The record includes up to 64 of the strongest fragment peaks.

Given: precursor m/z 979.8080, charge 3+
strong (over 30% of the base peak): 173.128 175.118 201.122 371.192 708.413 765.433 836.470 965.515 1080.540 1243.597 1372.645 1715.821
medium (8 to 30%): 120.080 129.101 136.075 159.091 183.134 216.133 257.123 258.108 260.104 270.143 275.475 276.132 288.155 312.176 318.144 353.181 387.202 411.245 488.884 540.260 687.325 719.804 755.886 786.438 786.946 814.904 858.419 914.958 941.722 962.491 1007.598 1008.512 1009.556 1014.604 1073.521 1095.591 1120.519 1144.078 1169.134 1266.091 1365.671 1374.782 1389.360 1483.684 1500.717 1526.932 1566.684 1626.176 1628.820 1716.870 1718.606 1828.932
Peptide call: SLSTFQQMWISKQEYDEAGPSIVHR
Est. probability: 99%
Formula: C130H197N35O41S
Peaks accounted for: 120.080 imm(F), 136.075 imm(Y), 159.091 imm(W), 173.128 a2, 175.118 y1, 201.122 b2, 216.133 int. SK, 257.123 int. QQ, 258.108 int. QE, 260.104 int. QM, 270.143 b3-H2O, 276.132 int. FQ, 288.155 b3, 312.176 y2, 371.192 b4-H2O, 387.202 int. WIS, 411.245 y3, 708.413 y6, 765.433 y7, 814.904 y14++, 836.470 y8, 858.419 y15++, 914.958 y16++, 965.515 y9, 1073.521 y18++, 1080.540 y10, 1243.597 y11, 1372.645 y12, 1483.684 y13-NH3, 1500.717 y13, 1715.821 y15, 1828.932 y16

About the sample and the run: The analysed material came from Homo sapiens. The sample: clinical group: histologically normal; time: fetal; material: liver; extract: basic reversed-phase peptide fractionation; method: basic reversed-phase fractionation, LTQ Orbitrap Elite; fraction: 01. MS2 fragmentation method: HCD.